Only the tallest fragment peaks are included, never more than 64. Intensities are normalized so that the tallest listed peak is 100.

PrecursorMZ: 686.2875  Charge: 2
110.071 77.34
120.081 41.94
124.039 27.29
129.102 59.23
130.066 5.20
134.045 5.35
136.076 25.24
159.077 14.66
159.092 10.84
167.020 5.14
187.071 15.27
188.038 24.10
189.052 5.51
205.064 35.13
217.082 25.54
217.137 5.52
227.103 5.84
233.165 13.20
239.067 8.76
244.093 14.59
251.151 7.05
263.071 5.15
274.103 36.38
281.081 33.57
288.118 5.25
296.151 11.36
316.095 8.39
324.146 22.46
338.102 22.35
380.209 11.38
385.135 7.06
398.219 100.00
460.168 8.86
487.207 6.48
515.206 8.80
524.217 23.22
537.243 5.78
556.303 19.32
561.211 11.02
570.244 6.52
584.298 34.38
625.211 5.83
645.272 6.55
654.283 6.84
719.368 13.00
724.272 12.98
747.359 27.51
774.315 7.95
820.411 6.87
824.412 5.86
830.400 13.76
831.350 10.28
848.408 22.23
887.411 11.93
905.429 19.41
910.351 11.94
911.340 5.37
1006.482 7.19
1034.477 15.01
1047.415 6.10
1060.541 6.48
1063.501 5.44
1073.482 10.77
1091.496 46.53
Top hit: FLHWYTGEGM(+15.99)D, probability 0.99
Formula: C63H82N14O19S
Measured neutral mass: 1370.560 Da
Residues whose order the peaks leave open: F1-H3
Ions assigned: 110.071 (imm H) | 120.081 (imm F) | 134.045 (y1) | 136.076 (imm Y) | 159.077 (internal TG) | 159.092 (imm W) | 187.071 (internal GE) | 205.064 (internal GM(+15.99)) | 217.082 (y2-CH4SO) | 233.165 (a2) | 244.093 (internal GEG) | 251.151 (internal LH) | 263.071 (y2-H2O) | 274.103 (y3-CH4SO) | 281.081 (y2) | 288.118 (internal TGE) | 296.151 (internal HW-CO) | 324.146 (internal HW) | 338.102 (y3) | 380.209 (b3-H2O) | 398.219 (b3) | 460.168 (y5-CH4SO) | 487.207 (internal HWY) | 537.243 (b9-H2O^2+) | 556.303 (a4) | 584.298 (b4) | 625.211 (y6) | 719.368 (a5) | 747.359 (b5) | 820.411 (a6) | 830.400 (b6-H2O) | 848.408 (b6) | 905.429 (b7) | 1006.482 (a8) | 1034.477 (b8) | 1047.415 (y9-CH4SO) | 1063.501 (a9) | 1073.482 (b9-H2O) | 1091.496 (b9)

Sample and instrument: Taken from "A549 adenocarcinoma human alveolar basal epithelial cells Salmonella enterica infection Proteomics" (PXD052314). Species listed for the study: Escherichia coli and Homo sapiens. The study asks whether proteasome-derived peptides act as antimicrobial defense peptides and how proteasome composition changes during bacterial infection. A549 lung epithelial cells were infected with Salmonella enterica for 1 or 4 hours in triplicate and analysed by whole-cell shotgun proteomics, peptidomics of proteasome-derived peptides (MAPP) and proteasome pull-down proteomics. Conditions of this sample: strain: A549; material: cells. No digest: the peptides were measured without adding a protease. The measurements used Orbitrap Exploris 480 as the mass spectrometer and HCD for fragmentation.